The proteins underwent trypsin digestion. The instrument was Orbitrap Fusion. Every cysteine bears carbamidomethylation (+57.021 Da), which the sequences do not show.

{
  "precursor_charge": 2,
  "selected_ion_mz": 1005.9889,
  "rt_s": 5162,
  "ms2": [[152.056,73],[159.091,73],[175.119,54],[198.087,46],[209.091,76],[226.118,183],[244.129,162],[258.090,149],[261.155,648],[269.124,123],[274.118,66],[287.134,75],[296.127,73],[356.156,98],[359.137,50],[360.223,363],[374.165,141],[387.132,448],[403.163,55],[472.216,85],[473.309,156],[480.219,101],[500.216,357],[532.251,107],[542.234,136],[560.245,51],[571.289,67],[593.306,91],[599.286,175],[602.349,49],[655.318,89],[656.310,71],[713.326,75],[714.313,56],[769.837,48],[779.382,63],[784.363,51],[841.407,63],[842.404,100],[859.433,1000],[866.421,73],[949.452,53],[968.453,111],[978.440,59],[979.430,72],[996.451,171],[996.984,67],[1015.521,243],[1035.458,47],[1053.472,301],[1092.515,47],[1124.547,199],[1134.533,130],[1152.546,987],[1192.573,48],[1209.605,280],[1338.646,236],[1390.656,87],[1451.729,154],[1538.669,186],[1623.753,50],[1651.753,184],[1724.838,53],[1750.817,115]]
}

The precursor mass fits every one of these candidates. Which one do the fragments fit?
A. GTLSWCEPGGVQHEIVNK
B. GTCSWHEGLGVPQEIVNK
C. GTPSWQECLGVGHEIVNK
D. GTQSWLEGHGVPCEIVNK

D, which is GTQSWLEGHGVPCEIVNK. Compare the matched b and y ions: 8 for A, 8 for B, 8 for C and 20 for D.

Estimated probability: 0.99
Peaks accounted for:
- 159.091: imm W
- 244.129: y2-17
- 258.090: internal PC
- 261.155: y2
- 269.124: b3-18
- 274.118: internal SW
- 287.134: b3
- 356.156: b4-18
- 360.223: y3
- 374.165: b4
- 387.132: internal PCE
- 403.163: internal CEI
- 473.309: y4
- 500.216: internal PCEI
- 532.251: a5
- 542.234: b5-18
- 560.245: b5
- 599.286: internal PCEIV
- 602.349: y5
- 655.318: b6-18
- 713.326: internal PCEIVN
- 769.837: b14^2
- 784.363: b7-18
- 842.404: y7-17
- 859.433: y7
- 968.453: a9
- 978.440: b9-18
- 979.430: b9-17
- 996.451: b9
- 996.984: precursor-18^2
- 1015.521: y9
- 1035.458: b10-18
- 1053.472: b10
- 1124.547: a11
- 1134.533: b11-18
- 1152.546: b11
- 1192.573: y11-17
- 1209.605: y11
- 1338.646: y12
- 1451.729: y13
- 1538.669: b14
- 1623.753: a15
- 1651.753: b15
- 1724.838: y15
- 1750.817: b16